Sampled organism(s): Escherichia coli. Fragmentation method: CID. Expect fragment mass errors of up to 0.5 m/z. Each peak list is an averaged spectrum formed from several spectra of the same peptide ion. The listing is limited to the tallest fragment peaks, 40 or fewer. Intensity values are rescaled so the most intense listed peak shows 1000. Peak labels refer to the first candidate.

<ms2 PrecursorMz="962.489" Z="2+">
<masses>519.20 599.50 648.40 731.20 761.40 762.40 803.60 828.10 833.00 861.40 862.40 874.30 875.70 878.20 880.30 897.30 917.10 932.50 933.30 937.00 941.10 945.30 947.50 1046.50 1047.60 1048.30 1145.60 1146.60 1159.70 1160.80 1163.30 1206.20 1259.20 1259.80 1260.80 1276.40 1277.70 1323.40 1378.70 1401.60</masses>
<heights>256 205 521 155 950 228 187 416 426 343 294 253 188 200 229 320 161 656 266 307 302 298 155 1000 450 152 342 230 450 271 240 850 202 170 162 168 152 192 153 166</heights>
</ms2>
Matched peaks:
519.20 → y4
648.40 → y5 +E
761.40 → y6 +L
874.30 → y7 +L
1046.50 → y9 +AT
1159.70 → y10 +L
1401.60 → y12 +NQ
878.20 → b7
861.40 → b7-NH3
1145.60 → b10-H2O
762.40 → y6 M+1
1047.60 → y9 M+1
1160.80 → y10 M+1
Candidate: LFFDNQLATLLEDQEK [90%]
Modifications: none
Molecular formula: C87H134N20O29
Taxon: Escherichia coli
Order not shown by the fragments: L1-D4, N5-Q6, A8-T9, D13-K16